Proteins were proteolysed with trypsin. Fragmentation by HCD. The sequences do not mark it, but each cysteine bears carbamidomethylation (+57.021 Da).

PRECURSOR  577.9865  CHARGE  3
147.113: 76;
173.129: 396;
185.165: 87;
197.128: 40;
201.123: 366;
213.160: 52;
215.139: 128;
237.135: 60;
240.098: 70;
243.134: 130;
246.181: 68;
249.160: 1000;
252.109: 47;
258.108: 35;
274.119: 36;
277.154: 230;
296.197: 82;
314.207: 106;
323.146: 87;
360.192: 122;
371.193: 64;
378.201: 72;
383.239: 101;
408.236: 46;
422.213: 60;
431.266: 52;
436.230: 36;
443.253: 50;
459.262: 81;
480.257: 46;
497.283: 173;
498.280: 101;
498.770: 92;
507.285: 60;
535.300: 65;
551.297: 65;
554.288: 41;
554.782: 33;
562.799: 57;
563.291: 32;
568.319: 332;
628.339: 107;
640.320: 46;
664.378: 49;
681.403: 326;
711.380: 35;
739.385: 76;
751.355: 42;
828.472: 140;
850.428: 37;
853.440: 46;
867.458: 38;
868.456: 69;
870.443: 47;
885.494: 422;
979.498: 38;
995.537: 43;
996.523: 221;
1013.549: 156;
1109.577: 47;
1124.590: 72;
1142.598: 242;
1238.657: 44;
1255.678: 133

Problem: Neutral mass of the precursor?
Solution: Computed: 1730.938 Da. Method: (m/z − 1.00728) × 3.

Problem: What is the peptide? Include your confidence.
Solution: YLTVIEQGFLANHVK, 99%

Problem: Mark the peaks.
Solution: y1 at 147.113 | internal TV-CO at 173.129 | internal VI-CO at 185.165 | internal LT-H2O at 197.128 | internal TV at 201.123 | internal VI at 213.160 | internal LT at 215.139 | internal HV at 237.135 | internal EQ-H2O at 240.098 | internal IE at 243.134 | y2 at 246.181 | a2 at 249.160 | internal NH at 252.109 | internal EQ at 258.108 | b2 at 277.154 | internal LTV-H2O at 296.197 | internal LTV at 314.207 | internal ANH at 323.146 | b3-H2O at 360.192 | internal IEQ at 371.193 | b3 at 378.201 | y3 at 383.239 | internal ANHV at 422.213 | internal LANH at 436.230 | y8²⁺ at 443.253 | b4-H2O at 459.262 | y4-NH3 at 480.257 | y4 at 497.283 | y9-NH3²⁺ at 498.770 | y9²⁺ at 507.285 | y5-NH3 at 551.297 | y10-H2O²⁺ at 562.799 | y10-NH3²⁺ at 563.291 | y5 at 568.319 | y11²⁺ at 628.339 | y6-NH3 at 664.378 | y6 at 681.403 | y7 at 828.472 | y8 at 885.494 | y9-NH3 at 996.523 | y9 at 1013.549 | y10-H2O at 1124.590 | y10 at 1142.598 | y11-NH3 at 1238.657 | y11 at 1255.678

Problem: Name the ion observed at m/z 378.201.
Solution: m/z 378.201 is labelled b3, which refers to the first 3 residues (YLT), charge 1+.

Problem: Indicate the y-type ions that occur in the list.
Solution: y1, y2, y3, y4, y5, y6, y7, y8, y9, y10 and y11.

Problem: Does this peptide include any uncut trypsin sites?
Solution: No, none.